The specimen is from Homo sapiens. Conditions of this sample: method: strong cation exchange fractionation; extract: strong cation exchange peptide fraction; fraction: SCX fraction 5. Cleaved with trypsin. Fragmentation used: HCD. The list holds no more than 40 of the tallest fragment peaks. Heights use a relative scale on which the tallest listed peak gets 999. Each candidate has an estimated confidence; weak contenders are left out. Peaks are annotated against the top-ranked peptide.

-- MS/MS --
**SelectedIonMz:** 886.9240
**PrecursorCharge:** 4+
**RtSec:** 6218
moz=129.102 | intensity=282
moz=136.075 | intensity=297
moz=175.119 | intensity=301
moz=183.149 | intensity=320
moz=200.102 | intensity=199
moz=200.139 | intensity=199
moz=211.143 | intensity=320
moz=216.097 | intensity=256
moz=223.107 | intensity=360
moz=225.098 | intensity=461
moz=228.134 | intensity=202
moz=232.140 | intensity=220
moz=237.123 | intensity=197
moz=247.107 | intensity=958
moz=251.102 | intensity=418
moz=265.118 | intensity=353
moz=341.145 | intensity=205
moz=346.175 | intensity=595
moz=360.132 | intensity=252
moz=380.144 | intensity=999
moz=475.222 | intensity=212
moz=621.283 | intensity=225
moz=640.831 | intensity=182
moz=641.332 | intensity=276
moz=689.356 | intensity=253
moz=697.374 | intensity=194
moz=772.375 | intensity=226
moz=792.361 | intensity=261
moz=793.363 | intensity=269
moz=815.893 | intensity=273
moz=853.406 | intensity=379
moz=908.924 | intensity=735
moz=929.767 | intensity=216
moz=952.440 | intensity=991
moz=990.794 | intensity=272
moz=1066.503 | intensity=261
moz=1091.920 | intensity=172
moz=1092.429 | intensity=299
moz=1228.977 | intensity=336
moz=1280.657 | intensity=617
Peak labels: {"y1": 175.119, "y13++": 772.375, "y14++": 815.893, "y16++": 908.924, "y17++": 952.440, "y19++": 1066.503, "y25+++": 929.767, "b2": 265.118, "b2-H2O": 247.107, "b3-H2O": 346.175, "a2": 237.123, "imm(Y)": 136.075}
Putative IDs:
1. YTVPLPSPVQDSEN[Deamidated]LSGESGTFYEGTDDKVRR (confidence 75%)
2. YTVPLPSPVQ[Deamidated]DSENLSGESGTFYEGTDDKVRR (confidence 10%)
Protein match: Microtubule-associated protein 2 (MAP2, P11137)
Taxon: Homo sapiens